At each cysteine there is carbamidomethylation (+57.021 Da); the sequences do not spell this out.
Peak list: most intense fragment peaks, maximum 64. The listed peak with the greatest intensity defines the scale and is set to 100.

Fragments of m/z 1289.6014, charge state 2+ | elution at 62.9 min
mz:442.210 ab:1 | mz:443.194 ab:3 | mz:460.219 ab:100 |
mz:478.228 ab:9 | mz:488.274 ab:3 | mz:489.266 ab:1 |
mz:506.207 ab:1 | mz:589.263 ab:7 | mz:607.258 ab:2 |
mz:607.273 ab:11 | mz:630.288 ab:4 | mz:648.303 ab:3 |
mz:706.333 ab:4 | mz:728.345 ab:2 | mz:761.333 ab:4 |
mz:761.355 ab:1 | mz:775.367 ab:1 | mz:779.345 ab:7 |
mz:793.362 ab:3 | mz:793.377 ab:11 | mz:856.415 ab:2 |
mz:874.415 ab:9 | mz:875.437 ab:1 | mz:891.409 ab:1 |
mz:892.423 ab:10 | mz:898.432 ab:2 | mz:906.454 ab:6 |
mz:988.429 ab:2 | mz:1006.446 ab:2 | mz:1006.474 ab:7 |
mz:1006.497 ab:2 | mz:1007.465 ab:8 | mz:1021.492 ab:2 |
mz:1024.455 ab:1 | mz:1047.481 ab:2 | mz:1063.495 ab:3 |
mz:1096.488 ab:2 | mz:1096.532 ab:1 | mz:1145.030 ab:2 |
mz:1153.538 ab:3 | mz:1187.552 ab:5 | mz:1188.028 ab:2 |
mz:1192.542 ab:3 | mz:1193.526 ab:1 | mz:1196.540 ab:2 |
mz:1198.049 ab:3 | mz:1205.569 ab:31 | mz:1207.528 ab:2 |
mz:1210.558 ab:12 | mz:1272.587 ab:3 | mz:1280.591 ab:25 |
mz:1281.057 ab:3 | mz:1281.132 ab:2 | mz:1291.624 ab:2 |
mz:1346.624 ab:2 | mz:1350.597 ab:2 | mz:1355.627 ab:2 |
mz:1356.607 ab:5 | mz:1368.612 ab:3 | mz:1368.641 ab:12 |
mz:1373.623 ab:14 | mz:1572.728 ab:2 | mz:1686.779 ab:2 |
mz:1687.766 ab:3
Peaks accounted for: 460.219: y3-H2O, 478.228: y3, 488.274: b5, 506.207: LTCM internal, 589.263: y4-H2O, 607.273: y4, 630.288: b6-H2O, 648.303: b6, 706.333: y5, 761.333: b7-H2O, 775.367: y6-H2O, 779.345: b7, 793.377: y6, 874.415: b8-H2O, 891.409: y15-H2O^2+, 892.423: b8, 906.454: y7, 1006.474: b9, 1021.492: y8, 1063.495: b10, 1096.488: y18^2+, 1187.552: y10-H2O, 1188.028: y20-NH3^2+, 1192.542: b11-H2O, 1193.526: b11-NH3, 1196.540: y20^2+, 1205.569: y10, 1210.558: b11, 1280.591: precursor-H2O^2+, 1281.057: precursor-NH3^2+, 1350.597: y11-H2O, 1355.627: b12-H2O, 1356.607: b12-NH3, 1368.641: y11, 1373.623: b12, 1572.728: y13, 1686.779: y14
Putative IDs:
- SVSLTCMINGFYPSDISVEW[+15.9949]EK (prob. 0.75)
- something unlisted (prob. 0.25)

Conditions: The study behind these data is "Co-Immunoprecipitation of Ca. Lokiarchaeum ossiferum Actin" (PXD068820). The specimen is from Candidatus Lokiarchaeum ossiferum. Sample conditions: material: formaldehyde-crosslinked cell lysate; treatment: anti-Lokiactin antibody pull-down; extract: immunoprecipitation, on-bead digest. Enzyme: trypsin. Spectra were acquired on timsTOF HT.